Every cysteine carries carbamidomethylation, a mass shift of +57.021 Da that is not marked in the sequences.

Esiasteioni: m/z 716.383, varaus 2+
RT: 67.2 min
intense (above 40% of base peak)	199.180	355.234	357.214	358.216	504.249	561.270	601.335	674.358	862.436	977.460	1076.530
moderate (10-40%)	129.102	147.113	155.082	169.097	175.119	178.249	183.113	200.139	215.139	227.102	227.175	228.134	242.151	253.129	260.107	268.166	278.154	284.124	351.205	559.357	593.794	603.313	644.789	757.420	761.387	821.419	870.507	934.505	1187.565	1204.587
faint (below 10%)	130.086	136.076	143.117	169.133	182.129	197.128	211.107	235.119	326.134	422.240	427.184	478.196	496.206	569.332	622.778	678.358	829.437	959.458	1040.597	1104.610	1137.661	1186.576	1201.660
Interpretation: LLQVDTSLGPEMK as its M+1 isotope (confidence 90%)
Elemental formula: C62H107N15O21S; Precursor neutral mass: 1430.751 Da (M+1 peak); Order not fixed by the main ion series: P10-E11
Fragment annotation: 129.10 y1-H2O, 130.09 y1-NH3, 147.11 y1, 155.08 internal GP, 199.18 a2, 200.14 internal QV-CO, 227.10 internal PE, 227.18 b2, 228.13 internal QV, 242.15 internal LQ, 268.17 internal LGP, 278.15 y2, 284.12 internal GPE, 355.23 b3, 504.25 y4, 561.27 y5, 569.33 b5, 593.79 y11-H2O^2+, 674.36 y6, 761.39 y7, 862.44 y8, 959.46 y9-H2O, 977.46 y9, 1076.53 y10, 1186.58 y11-H2O, 1187.57 y11-NH3, 1204.59 y11

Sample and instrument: The sample was sourced from Moorella thermoacetica ATCC 39073. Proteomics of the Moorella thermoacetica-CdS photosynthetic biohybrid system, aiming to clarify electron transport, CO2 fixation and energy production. Protease for the digest: trypsin. The spectra come from Orbitrap Fusion Lumos, and fragmentation was by HCD.